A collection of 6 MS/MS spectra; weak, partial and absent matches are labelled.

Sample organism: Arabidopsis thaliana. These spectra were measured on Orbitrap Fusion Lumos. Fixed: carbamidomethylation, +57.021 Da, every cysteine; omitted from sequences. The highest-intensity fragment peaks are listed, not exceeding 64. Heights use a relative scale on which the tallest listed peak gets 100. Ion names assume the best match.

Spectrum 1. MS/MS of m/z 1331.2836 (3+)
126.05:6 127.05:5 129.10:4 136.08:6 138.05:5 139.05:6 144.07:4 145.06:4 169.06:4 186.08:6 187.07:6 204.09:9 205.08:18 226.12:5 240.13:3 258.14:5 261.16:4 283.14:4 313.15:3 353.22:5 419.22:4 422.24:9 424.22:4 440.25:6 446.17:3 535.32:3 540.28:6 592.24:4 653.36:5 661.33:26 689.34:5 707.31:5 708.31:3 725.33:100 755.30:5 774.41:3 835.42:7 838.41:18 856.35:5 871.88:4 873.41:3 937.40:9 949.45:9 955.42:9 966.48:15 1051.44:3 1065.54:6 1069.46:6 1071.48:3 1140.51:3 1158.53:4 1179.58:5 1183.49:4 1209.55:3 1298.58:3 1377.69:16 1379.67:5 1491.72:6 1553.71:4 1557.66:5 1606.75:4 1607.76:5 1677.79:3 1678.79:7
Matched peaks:
- 261.16: y2 +NK
- 424.22: y3 +Y
- 725.33: y6 +PGM[+15.9949]
- 838.41: y7 +L
- 966.48: y8 +Q
- 1065.54: y9 +V
- 1179.58: y10 +N
- 1377.69: y12 +PT
- 689.34: y12^2+
- 1491.72: y13 +N
- 1606.75: y14 +D
- 1677.79: y15 +A
- 592.24: b6
- 755.30: b7 +Y
- 856.35: b8 +T
- 955.42: b9 +V
- 1069.46: b10 +N
- 1183.49: b11 +N
- 1557.66: b14 +QM[+15.9949]V
- 129.10: y1-H2O
- 661.33: y6-CH4SO
- 708.31: y6-NH3
- 774.41: y7-CH4SO
- 949.45: y8-NH3
- 446.17: b5-H2O
- 937.40: b9-H2O
- 1051.44: b10-H2O
- 187.07: internal-AD
- 313.15: internal-NPT
- 540.28: internal-PTNVQ
- 653.36: internal-PTNVQL
- 136.08: immonium Y
- 1607.76: y14 isotope
Leading candidate: M[+15.9949]GGTTQYTVNNQM[+15.9949]VNATLMNIADNPTNVQLPGM[+15.9949]YNK (90%); alternatively M[+15.9949]GGTTQYTVNNQMVNATLM[+15.9949]NIADNPTNVQLPGM[+15.9949]YNK (5%)
These differ only in where the modification sits.
Chemical formula: C166H267N47O59S4 | Matched intensity: 66% | Protein: Ribulose bisphosphate carboxylase/oxygenase activase, chloroplastic (RCA, P10896) | Order not shown by the fragments: M1-Q6, Q12-V14, N15-I21, P25-T26, P31-M33, N35-K36

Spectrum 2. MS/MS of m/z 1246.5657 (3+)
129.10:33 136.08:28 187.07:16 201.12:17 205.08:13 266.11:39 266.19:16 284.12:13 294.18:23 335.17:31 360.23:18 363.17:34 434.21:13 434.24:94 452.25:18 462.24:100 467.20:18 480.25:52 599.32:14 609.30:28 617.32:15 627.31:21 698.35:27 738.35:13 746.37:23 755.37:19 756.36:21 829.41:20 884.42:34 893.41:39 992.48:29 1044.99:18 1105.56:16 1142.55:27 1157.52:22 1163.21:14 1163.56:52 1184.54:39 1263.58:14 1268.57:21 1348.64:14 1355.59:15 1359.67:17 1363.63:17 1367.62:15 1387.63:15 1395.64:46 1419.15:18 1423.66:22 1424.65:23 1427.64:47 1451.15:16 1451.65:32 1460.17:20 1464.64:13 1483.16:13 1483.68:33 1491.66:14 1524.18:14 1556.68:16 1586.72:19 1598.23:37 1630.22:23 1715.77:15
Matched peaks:
- 360.23: y3 +NVK
- 617.32: y5 +QE
- 746.37: y6 +E
- 893.41: y7 +M[+15.9949]
- 992.48: y8 +V
- 1105.56: y9 +L
- 1423.66: y12 +GNM[+15.9949]
- 1586.72: y13 +Y
- 1715.77: y14 +E
- 1427.64: y23^2+
- 1491.66: y24^2+ +Q
- 1184.54: y29^3+
- 187.07: b2 +EG
- 284.12: b3 +P
- 480.25: b5 +PV
- 627.31: b6 +F
- 756.36: b7 +E
- 884.42: b8 +Q
- 129.10: y1-H2O
- 599.32: y5-H2O
- 829.41: y7-CH4SO
- 1348.64: y11-H2O
- 1359.67: y12-CH4SO
- 1395.64: y23-CH4SO^2+
- 1483.16: y24-NH3^2+
- 266.11: b3-H2O
- 363.17: b4-H2O
- 462.24: b5-H2O
- 609.30: b6-H2O
- 738.35: b7-H2O
- 452.25: a5
- 294.18: internal-PPV
- 698.35: internal-PPVFEQ
- 136.08: immonium Y
- 1424.65: y12 isotope
- 1483.68: y24-NH3^2+ isotope
Leading candidate: EGPPVFEQPEMTYEKLM[+15.9949]EYGNM[+15.9949]LVM[+15.9949]EQENVK (50%); alternatively EGPPVFEQPEM[+15.9949]TYEKLMEYGNM[+15.9949]LVM[+15.9949]EQENVK (50%)
These differ only in where the modification sits.
Protein: Ribulose bisphosphate carboxylase/oxygenase activase, chloroplastic (RCA, P10896)

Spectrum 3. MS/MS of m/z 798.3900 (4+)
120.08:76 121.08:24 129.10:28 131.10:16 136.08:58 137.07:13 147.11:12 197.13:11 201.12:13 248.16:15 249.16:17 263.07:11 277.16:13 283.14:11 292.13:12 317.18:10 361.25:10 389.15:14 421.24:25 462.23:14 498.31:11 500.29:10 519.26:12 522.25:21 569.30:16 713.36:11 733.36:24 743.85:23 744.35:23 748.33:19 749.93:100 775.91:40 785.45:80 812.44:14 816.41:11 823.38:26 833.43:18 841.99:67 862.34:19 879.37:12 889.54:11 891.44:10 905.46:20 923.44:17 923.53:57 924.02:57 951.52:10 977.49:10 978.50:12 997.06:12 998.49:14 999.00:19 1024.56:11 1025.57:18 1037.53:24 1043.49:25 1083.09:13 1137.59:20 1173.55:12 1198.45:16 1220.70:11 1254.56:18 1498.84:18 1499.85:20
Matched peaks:
- 147.11: y1 +K
- 248.16: y2 +T
- 361.25: y3 +I
- 498.31: y4 +H
- 1498.84: y13
- 749.93: y13^2+
- 500.29: y13^3+
- 785.45: y14^2+ +A
- 841.99: y15^2+ +I
- 923.53: y16^2+ +Y
- 997.06: y17^2+ +F
- 1025.57: y18^2+ +G
- 1083.09: y19^2+ +D
- 891.44: y23^3+
- 292.13: b2 +QY
- 519.26: b4 +NL
- 748.33: b6 +DN
- 879.37: b7 +M
- 1198.45: b10 +M[+15.9949]DG
- 129.10: y1-H2O
- 389.15: b3-NH3
- 862.34: b7-NH3
- 249.16: internal-YI-CO
- 263.07: internal-M[+15.9949]D
- 277.16: internal-YI
- 522.25: internal-FMDK
- 120.08: immonium F
- 136.08: immonium Y
- 924.02: y16^2+ isotope
- 1499.85: y13 isotope
Leading candidate: QYNLDNMM[+15.9949]DGFYIAPAFMDKLVVHITK (95%)
Chemical formula: C145H220N34O41S3 | Matched intensity: 59% | Protein: Ribulose bisphosphate carboxylase/oxygenase activase, chloroplastic (RCA, P10896) | Order not shown by the fragments: Q1-Y2, N3-L4, D5-N6, P15-V23

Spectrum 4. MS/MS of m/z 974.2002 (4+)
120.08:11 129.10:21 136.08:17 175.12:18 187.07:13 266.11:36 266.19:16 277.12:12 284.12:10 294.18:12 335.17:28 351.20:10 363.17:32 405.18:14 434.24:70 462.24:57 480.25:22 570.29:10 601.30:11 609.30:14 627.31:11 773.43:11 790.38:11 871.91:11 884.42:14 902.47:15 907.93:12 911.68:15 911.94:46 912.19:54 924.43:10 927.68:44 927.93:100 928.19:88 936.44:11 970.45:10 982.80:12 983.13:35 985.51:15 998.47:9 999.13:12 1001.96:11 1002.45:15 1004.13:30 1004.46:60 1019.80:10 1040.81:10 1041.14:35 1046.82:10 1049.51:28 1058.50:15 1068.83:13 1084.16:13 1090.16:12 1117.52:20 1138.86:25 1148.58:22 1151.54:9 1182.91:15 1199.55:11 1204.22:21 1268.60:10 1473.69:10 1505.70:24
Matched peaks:
- 175.12: y1 +R
- 773.43: y6
- 902.47: y7 +E
- 1049.51: y8 +M[+15.9949]
- 1148.58: y9 +V
- 790.38: y13^2+
- 871.91: y14^2+ +Y
- 936.44: y15^2+ +E
- 1001.96: y16^2+ +M
- 1058.50: y17^2+ +L
- 1268.60: y20^2+ +YEK
- 1505.70: y24^2+
- 1004.13: y24^3+
- 1046.82: y25^3+ +Q
- 1138.86: y27^3+ +FE
- 1204.22: y29^3+ +PV
- 927.68: y30^4+ +P
- 187.07: b2 +EG
- 284.12: b3 +P
- 480.25: b5 +PV
- 627.31: b6 +F
- 884.42: b8 +EQ
- 985.51: y8-CH4SO
- 1473.69: y24-CH4SO^2+
- 266.11: b3-H2O
- 363.17: b4-H2O
- 462.24: b5-H2O
- 609.30: b6-H2O
- 277.12: internal-FE
- 294.18: internal-PPV
- 351.20: internal-GPPV
- 405.18: internal-FEQ
- 570.29: internal-PPVFE
- 601.30: internal-PVFEQ
- 120.08: immonium F
- 136.08: immonium Y
- 927.93: y30^4+ isotope
- 928.19: y30^4+ 2nd isotope
- 1002.45: y16^2+ isotope
- 1004.46: y24^3+ isotope
Leading candidate: EGPPVFEQPEM[+15.9949]TYEKLMEYGNM[+15.9949]LVM[+15.9949]EQENVKR (98%)
Chemical formula: C168H261N41O57S4 | Matched intensity: 65% | Protein: Ribulose bisphosphate carboxylase/oxygenase activase, chloroplastic (RCA, P10896) | Order not shown by the fragments: E1-G2, P4-V5, P9-T12, Y13-K15, G20-L23, Q27-K31

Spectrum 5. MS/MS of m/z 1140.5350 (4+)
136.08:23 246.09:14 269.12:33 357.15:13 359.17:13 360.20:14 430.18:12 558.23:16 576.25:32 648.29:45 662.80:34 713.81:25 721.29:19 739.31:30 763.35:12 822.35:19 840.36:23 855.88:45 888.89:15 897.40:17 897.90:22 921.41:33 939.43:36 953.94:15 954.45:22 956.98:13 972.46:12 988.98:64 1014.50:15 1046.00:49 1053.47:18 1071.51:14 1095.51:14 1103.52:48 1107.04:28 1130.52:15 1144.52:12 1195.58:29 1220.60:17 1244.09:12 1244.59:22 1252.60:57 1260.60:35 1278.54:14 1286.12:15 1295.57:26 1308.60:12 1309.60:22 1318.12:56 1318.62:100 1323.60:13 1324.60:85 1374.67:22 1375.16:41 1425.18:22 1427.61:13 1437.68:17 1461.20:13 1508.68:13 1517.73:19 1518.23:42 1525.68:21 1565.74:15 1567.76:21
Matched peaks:
- 360.20: y3 +NAR
- 1324.60: y11
- 662.80: y11^2+
- 1437.68: y12 +L
- 1565.74: y13 +Q
- 988.98: y17^2+
- 1046.00: y18^2+ +N
- 1103.52: y19^2+ +D
- 1195.58: y21^2+ +IA
- 1252.60: y22^2+ +N
- 1318.12: y23^2+ +M
- 1374.67: y24^2+ +L
- 1425.18: y25^2+ +T
- 1517.73: y27^2+ +NA
- 246.09: b3 +MGG
- 576.25: b6 +TTQ
- 739.31: b7 +Y
- 840.36: b8 +T
- 939.43: b9 +V
- 1053.47: b10 +N
- 1295.57: b12 +NQ
- 1525.68: b14 +MV
- 1260.60: y11-CH4SO
- 956.98: y17-CH4SO^2+
- 1071.51: y19-CH4SO^2+
- 1130.52: y20-NH3^2+
- 1220.60: y22-CH4SO^2+
- 1244.09: y22-NH3^2+
- 1286.12: y23-CH4SO^2+
- 1309.60: y23-NH3^2+
- 430.18: b5-H2O
- 558.23: b6-H2O
- 721.29: b7-H2O
- 822.35: b8-H2O
- 921.41: b9-H2O
- 1278.54: b12-NH3
- 357.15: internal-NNQ
- 359.17: internal-QMV
- 136.08: immonium Y
- 1244.59: y22-NH3^2+ isotope
- 1318.62: y23^2+ isotope
- 1375.16: y24^2+ isotope
- 1518.23: y27^2+ isotope
Leading candidate: MGGTTQYTVNNQMVNATLMNIADNPTNVQLPGM[+15.9949]YNKEENAR (99%)
Chemical formula: C189H304N56O67S4 | Matched intensity: 75% | Protein: Ribulose bisphosphate carboxylase/oxygenase activase, chloroplastic (RCA, P10896) | Order not shown by the fragments: M1-G3, T4-Q6, N11-Q12, M13-V14, N15-A16, I21-A22, P25-V28, P31-E38, N39-R41

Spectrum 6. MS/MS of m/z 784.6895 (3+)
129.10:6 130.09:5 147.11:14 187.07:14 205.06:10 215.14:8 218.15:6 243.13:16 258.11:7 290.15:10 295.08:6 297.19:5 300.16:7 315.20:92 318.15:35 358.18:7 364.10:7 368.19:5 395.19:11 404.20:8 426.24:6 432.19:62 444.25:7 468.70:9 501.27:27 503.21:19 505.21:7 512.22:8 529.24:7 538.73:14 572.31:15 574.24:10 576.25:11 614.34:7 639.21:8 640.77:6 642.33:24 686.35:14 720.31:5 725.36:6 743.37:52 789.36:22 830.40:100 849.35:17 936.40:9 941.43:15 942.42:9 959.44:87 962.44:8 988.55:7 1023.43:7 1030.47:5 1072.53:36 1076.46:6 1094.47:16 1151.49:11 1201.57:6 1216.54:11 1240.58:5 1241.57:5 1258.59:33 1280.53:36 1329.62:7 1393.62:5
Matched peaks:
- 147.11: y1 +K
- 218.15: y2 +A
- 315.20: y3 +P
- 444.25: y4 +E
- 501.27: y5 +G
- 572.31: y6 +A
- 686.35: y7 +N
- 743.37: y8 +G
- 830.40: y9 +S
- 959.44: y10 +E
- 1072.53: y11 +L
- 1201.57: y12 +E
- 1258.59: y13 +G
- 1329.62: y14 +A
- 205.06: b2 +M[+15.9949]G
- 318.15: b3 +I
- 432.19: b4 +N
- 529.24: b5 +P
- 642.33: b6 +I
- 789.36: b7 +M[+15.9949]
- 936.40: b8 +M[+15.9949]
- 1023.43: b9 +S
- 1094.47: b10 +A
- 1151.49: b11 +G
- 1280.53: b12 +E
- 1393.62: b13 +L
- 129.10: y1-H2O
- 130.09: y1-NH3
- 297.19: y3-H2O
- 426.24: y4-H2O
- 725.36: y8-H2O
- 941.43: y10-H2O
- 942.42: y10-NH3
- 1240.58: y13-H2O
- 1241.57: y13-NH3
- 368.19: b4-CH4SO
- 512.22: b5-NH3
- 1030.47: b10-CH4SO
- 1076.46: b10-H2O
- 1216.54: b12-CH4SO
- 290.15: a3
- 404.20: a4
- 614.34: a6
- 187.07: internal-GE
- 215.14: internal-EL-CO
- 243.13: internal-EL
- 258.11: internal-AGE
- 295.08: internal-M[+15.9949]M[+15.9949]
- 300.16: internal-GEL
- 358.18: internal-PIM[+15.9949]
- 505.21: internal-PIM[+15.9949]M[+15.9949]
Leading candidate: M[+15.9949]GINPIM[+15.9949]M[+15.9949]SAGELESGNAGEPAK (99%)
Chemical formula: C95H158N26O37S3 | Matched intensity: 88% | Protein: Ribulose bisphosphate carboxylase/oxygenase activase, chloroplastic (RCA, P10896) | Order not shown by the fragments: M1-G2